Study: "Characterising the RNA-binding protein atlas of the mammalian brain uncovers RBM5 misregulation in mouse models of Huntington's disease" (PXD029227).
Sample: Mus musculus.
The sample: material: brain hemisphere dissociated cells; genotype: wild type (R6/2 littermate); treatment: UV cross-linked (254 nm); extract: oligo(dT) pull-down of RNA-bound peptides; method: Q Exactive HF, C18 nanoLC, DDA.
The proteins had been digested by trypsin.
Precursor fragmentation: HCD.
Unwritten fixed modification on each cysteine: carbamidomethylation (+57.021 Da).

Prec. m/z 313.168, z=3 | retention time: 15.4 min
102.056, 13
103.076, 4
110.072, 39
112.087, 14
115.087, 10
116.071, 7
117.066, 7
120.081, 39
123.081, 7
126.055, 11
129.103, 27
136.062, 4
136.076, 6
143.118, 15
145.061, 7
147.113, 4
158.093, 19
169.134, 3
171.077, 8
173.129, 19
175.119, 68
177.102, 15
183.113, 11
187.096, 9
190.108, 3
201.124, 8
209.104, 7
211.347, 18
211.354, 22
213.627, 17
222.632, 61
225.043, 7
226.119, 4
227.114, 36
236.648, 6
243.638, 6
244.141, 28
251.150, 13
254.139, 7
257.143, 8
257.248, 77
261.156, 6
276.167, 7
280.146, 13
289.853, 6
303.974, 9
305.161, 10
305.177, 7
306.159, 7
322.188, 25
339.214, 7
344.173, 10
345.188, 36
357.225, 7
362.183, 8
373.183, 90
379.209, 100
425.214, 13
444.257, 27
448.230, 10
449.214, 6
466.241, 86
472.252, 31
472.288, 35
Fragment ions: 175.119: y1 +R, 322.188: y2 +F, 379.209: y3 +G, 190.108: y3++, 466.241: y4 +S, 244.141: b2 +SR, 373.183: b3 +E, 187.096: b3++, 472.252: b4 +V, 280.146: b5++ +S, 158.093: y1-NH3, 305.161: y2-NH3, 362.183: y3-NH3, 448.230: y4-H2O, 449.214: y4-NH3, 227.114: b2-NH3, 345.188: a3, 444.257: a4, 117.066: internal SG-CO, 145.061: internal SG, 102.056: imm E, 112.087: imm R-NH3, 120.081: imm F
Leading candidate: SREVSGFR
Chance of being right: 0.99
Elemental formula: C39H64N14O13; Share of listed intensity explained: 55%; Organism: Mus musculus; Order not fixed by the main ion series: S1-R2